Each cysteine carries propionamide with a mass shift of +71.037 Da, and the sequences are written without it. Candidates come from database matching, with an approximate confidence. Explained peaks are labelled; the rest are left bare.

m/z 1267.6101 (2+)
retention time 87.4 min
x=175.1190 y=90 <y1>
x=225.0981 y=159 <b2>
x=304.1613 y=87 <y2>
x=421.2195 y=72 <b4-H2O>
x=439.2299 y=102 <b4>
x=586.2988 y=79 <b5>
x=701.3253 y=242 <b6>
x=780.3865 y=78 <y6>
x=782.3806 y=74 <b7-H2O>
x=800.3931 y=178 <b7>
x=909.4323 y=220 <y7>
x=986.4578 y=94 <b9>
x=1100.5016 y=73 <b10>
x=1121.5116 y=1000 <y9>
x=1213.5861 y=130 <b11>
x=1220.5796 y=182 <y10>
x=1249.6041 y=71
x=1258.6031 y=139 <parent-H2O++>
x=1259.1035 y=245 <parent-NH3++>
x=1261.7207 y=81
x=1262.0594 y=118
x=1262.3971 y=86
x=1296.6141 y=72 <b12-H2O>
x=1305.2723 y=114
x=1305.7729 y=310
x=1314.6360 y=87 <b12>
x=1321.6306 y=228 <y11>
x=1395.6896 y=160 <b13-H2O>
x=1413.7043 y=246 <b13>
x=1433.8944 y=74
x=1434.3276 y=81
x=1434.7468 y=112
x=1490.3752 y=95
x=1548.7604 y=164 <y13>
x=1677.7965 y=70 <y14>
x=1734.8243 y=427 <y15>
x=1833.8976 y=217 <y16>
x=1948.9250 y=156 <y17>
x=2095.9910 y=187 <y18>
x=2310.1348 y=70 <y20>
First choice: HSTIFDVGENLTVPDEFTVEER
Reliability: confident
Not ruled out: none in contention
Mods: none
Chemical formula: C111H168N28O40
Precursor error: +3.3 ppm
Explained intensity: 82%
Source protein: Mitochondrial adenyl nucleotide antiporter SLC25A25 (SLC25A25, Q6KCM7)
Organism: Homo sapiens
Measured neutral mass: 2533.206 Da

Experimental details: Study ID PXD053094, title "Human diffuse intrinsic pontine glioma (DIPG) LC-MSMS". This one is from Homo sapiens. Recorded for this sample: material: anti-Flag immunoprecipitate from whole-cell lysate; extract: Flag affinity pull-down, SDS-PAGE gel bands. Cleaved with trypsin. The instrument in this experiment was Q Exactive HF; ions were fragmented by HCD.